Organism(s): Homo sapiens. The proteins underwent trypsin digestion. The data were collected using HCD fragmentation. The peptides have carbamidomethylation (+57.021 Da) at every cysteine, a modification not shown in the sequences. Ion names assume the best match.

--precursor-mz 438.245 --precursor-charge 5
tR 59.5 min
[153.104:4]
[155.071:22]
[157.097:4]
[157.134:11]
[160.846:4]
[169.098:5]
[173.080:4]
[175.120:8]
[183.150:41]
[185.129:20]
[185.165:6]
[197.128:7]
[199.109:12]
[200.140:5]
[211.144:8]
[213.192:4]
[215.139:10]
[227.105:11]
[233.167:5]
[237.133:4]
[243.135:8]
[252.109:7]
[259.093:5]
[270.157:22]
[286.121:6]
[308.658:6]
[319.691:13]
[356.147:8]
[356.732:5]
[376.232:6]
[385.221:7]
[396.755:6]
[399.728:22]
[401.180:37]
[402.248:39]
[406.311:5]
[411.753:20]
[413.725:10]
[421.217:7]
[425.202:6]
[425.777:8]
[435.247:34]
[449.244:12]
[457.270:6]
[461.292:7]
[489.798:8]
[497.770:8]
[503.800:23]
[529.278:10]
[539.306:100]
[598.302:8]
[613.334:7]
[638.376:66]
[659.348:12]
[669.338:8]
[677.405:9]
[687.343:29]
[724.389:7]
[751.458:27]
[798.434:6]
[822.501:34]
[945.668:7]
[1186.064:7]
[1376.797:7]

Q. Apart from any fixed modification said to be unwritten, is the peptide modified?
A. Modifications to report: none.

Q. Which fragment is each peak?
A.
  175.120 y_1
  402.248 y_3
  539.306 y_4
  270.157 y_4++
  638.376 y_5
  319.691 y_5++
  751.458 y_6
  376.232 y_6++
  822.501 y_7
  411.753 y_7++
  401.180 b_3
  529.278 b_4
  308.658 b_5++
  413.725 b_7++
  449.244 b_8++
  497.770 b_9++
  385.221 y_3-NH3
  598.302 b_5-H2O
  157.134 internal IA-CO
  169.098 internal AP
  183.150 internal PI-CO
  185.129 internal IA
  199.109 internal PE-CO
  211.144 internal PI
  215.139 internal EL-CO
  227.105 internal PE
  243.135 internal EL
  252.109 internal HN
  259.093 internal EE
  356.147 internal PEE

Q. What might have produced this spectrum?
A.
#1 REDKSPIAPEELALVHNLR | 99%

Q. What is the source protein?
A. Small ribosomal subunit protein mS29 (DAP3, P51398), residues 276 to 294.

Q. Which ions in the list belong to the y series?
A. y1, y3, y4, y5, y6 and y7.

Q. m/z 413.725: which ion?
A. Ion b_7++ is the peak at m/z 413.725: the first 7 residues (REDKSPI), charge 2+.

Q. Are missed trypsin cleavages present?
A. 2, after R1 and K4.